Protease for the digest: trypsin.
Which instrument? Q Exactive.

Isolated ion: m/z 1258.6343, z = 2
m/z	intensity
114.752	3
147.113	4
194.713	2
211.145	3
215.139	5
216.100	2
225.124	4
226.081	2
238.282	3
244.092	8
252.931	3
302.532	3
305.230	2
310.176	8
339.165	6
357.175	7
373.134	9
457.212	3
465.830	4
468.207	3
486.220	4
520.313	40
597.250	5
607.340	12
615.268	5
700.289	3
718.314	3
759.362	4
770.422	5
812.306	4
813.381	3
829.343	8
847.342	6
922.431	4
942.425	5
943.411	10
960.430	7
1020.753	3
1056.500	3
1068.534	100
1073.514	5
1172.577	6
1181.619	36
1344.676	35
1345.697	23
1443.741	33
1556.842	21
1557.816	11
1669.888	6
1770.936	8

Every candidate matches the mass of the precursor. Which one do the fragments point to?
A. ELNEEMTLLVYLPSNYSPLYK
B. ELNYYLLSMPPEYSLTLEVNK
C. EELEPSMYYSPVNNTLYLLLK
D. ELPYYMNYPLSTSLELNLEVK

Answer: A (ELNEEMTLLVYLPSNYSPLYK).

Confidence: 0.99
Fragment assignments:
- y(1), 147.113
- int LP, 211.145
- a(2), 215.139
- b(2)-H2O, 225.124
- int NE-H2O, 226.081
- int NE, 244.092
- y(2), 310.176
- b(3)-H2O, 339.165
- b(3), 357.175
- int NEE, 373.134
- b(4)-H2O, 468.207
- b(4), 486.220
- y(4), 520.313
- b(5)-H2O, 597.250
- y(5), 607.340
- b(5), 615.268
- y(6), 770.422
- b(7)-H2O, 829.343
- b(7), 847.342
- b(8)-H2O, 942.425
- b(8)-NH3, 943.411
- b(8), 960.430
- b(9)-NH3, 1056.500
- y(9), 1068.534
- b(9), 1073.514
- b(10), 1172.577
- y(10), 1181.619
- y(11), 1344.676
- y(12), 1443.741
- y(13), 1556.842
- y(14), 1669.888
- y(15), 1770.936